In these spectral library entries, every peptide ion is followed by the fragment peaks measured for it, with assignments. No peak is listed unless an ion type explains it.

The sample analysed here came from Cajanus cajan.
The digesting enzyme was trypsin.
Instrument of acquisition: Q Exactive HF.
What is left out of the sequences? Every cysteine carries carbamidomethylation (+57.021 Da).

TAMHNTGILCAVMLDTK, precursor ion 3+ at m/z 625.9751
130.086/0.09 = y(1)-NH3
133.043/0.66 = C(cam) immonium
147.113/0.38 = y(1)
204.080/0.12 = internal CA-CO
216.098/0.13 = internal NT
217.082/0.11 = internal DT
230.150/0.13 = y(2)-H2O
232.075/0.08 = internal CA
248.161/0.74 = y(2)
274.122/0.11 = internal LC
302.153/0.08 = internal AVM
331.143/0.31 = internal CAV
360.159/0.12 = internal MLD
363.186/0.26 = y(3)
410.177/0.10 = internal HNTG
441.191/0.20 = b(4)
476.273/0.68 = y(4)
607.310/0.71 = y(5)
695.293/0.28 = b(7)-H2O
706.380/0.47 = y(6)
713.303/0.84 = b(7)
777.419/0.58 = y(7)
798.392/0.22 = a(8)
808.383/0.28 = b(8)-H2O
809.361/0.10 = b(8)-NH3
826.388/1.00 = b(8)
937.449/0.62 = y(8)
939.474/0.28 = b(9)
1050.539/0.29 = y(9)
Reliability: 0.99

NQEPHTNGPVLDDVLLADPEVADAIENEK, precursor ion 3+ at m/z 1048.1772
199.108/0.04 = internal EP-CO
199.181/0.09 = internal LL-CO
226.083/0.10 = b(2)-NH3
227.103/0.12 = internal EP
227.175/0.04 = internal LL
229.118/0.03 = internal LD
243.108/0.17 = b(2)
326.171/0.08 = internal PEV
344.146/0.10 = internal LDD
357.176/0.04 = internal IEN
372.151/0.11 = b(3)
390.198/0.10 = y(3)
397.208/0.04 = internal LADP
512.236/0.12 = internal PEVAD
519.241/0.14 = y(4)
537.751/0.05 = b(10)++
585.783/0.04 = b(11)-NH3++
594.294/0.08 = b(11)++
606.263/0.03 = b(5)
607.800/0.10 = y(11)++
632.324/0.10 = y(5)
700.315/0.05 = b(13)-H2O++
703.360/0.28 = y(6)
709.319/0.27 = b(13)++
749.850/0.04 = b(14)-H2O++
758.858/0.12 = b(14)++
806.394/0.04 = b(15)-H2O++
806.885/0.04 = b(15)-NH3++
815.393/0.08 = b(15)++
818.385/0.16 = y(7)
821.359/0.03 = b(7)
878.373/0.08 = b(8)
889.427/0.25 = y(8)
988.493/0.16 = y(9)
1057.467/0.03 = b(10)-NH3
1074.498/0.18 = b(10)
1117.540/0.04 = y(10)
1187.578/0.08 = b(11)
1196.581/0.08 = y(11)-H2O
1214.589/1.00 = y(11)
1329.616/0.32 = y(12)
1400.654/0.34 = y(13)
1417.622/0.13 = b(13)
1513.731/0.13 = y(14)
1516.696/0.13 = b(14)
1629.787/0.07 = b(15)
1928.935/0.04 = b(18)
Reliability: 0.99